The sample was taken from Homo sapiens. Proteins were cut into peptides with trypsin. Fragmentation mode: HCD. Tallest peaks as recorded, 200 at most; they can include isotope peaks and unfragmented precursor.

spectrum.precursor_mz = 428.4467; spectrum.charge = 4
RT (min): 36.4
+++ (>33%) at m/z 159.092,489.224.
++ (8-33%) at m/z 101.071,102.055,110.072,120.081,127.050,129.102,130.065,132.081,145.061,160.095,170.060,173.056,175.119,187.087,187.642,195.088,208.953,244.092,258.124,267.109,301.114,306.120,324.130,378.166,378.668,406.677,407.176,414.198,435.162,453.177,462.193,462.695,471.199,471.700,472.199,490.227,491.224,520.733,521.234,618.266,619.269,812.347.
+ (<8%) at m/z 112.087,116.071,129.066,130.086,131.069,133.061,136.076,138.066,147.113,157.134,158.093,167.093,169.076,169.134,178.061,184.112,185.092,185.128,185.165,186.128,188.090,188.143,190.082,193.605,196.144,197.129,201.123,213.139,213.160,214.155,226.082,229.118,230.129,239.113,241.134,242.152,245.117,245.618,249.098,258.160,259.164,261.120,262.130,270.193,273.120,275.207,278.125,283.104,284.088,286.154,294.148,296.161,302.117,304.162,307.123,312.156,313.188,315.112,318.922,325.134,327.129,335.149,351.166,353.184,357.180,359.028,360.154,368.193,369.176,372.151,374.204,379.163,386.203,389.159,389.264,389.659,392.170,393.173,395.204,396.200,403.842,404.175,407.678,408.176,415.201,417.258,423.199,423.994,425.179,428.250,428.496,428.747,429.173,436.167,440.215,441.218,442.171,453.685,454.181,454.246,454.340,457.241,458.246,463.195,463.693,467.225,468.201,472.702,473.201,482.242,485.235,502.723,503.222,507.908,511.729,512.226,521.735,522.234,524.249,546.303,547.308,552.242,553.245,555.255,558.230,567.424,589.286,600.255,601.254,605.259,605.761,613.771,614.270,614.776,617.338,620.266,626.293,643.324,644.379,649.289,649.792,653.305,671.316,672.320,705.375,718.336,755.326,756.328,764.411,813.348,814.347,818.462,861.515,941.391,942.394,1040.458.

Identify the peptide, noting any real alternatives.
GDQIAWVEGHEPGC(+57.02)R, high

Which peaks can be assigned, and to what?
101.071 Imm-Q | 102.055 Imm-E | 110.072 Imm-H | 112.087 Imm-R-NH3 | 145.061 a2 | 157.134 int. IA-CO | 158.093 y1-NH3 | 159.092 Imm-W | 160.095 Imm-W M+1 | 167.093 int. GH-CO | 173.056 b2 | 175.119 y1 | 185.128 int. IA | 195.088 int. GH | 201.123 int. VE-CO | 214.155 int. QI-CO | 229.118 int. VE | 230.129 int. AW-CO | 239.113 int. HE-CO | 242.152 int. QI | 244.092 int. DQ | 245.117 y4++ | 245.618 y4++ M+1 | 249.098 int. HE-H2O | 258.124 int. AW | 258.160 int. WV-CO | 259.164 int. WV-CO M+1 | 267.109 int. HE | 273.120 a3 | 283.104 b3-H2O | 284.088 b3-NH3 | 286.154 int. WV | 301.114 b3 | 302.117 b3 M+1 | 306.120 int. EGH-H2O | 307.123 int. EGH-H2O M+1 | 313.188 int. QIA | 315.112 int. PGC(+57.02) | 324.130 int. EGH | 325.134 int. EGH M+1 | 335.149 y2 | 357.180 int. DQI | 378.166 y6++ | 378.668 y6++ M+1 | 386.203 a4 | 392.170 y3 | 393.173 y3 M+1 | 406.677 y7++ | 407.176 y7++ M+1 | 407.678 y7++ M+2 | 408.176 y7++ M+3 | 414.198 b4 | 415.201 int. WVE | 423.199 int. VEGH | 453.177 int. EGHE | 454.181 int. EGHE M+1 | 457.241 a5 | 458.246 a5 M+1 | 462.193 y8-H2O++ | 462.695 y8-H2O++ M+1 | 463.195 y8-H2O++ M+2 | 463.693 y8-H2O++ M+3 | 467.225 b5-H2O | 471.199 y8++ | 471.700 y8++ M+1 | 472.199 y8++ M+2 | 472.702 y8++ M+3 | 485.235 b5 | 489.224 y4 | 490.227 y4 M+1 | 511.729 y9-H2O++ | 520.733 y9++ | 521.234 y9++ M+1 | 521.735 y9++ M+2 | 522.234 y9++ M+3 | 600.255 y5-H2O | 601.254 y5-H2O M+1 | 605.259 y10-NH3++ | 605.761 y10-NH3++ M+1 | 613.771 y10++ | 614.270 y10++ M+1 | 614.776 y10++ M+2 | 618.266 y5 | 619.269 y5 M+1 | 620.266 y5 M+2 | 643.324 a6 | 649.289 y11++ | 649.792 y11++ M+1 | 653.305 b6-H2O | 671.316 b6 | 672.320 b6 M+1 | 755.326 y6 | 756.328 y6 M+1 | 812.347 y7 | 813.348 y7 M+1 | 814.347 y7 M+2 | 941.391 y8 | 942.394 y8 M+1 | 1040.458 y9
Probably co-isolated: RIFEAFKLTDDVKK (4+), giving 147.113 y1 | 270.193 b2 | 275.207 y2 | 417.258 b3 | 546.303 b4 | 617.338 b5 | 705.375 y6 | 764.411 b6 | 818.462 y7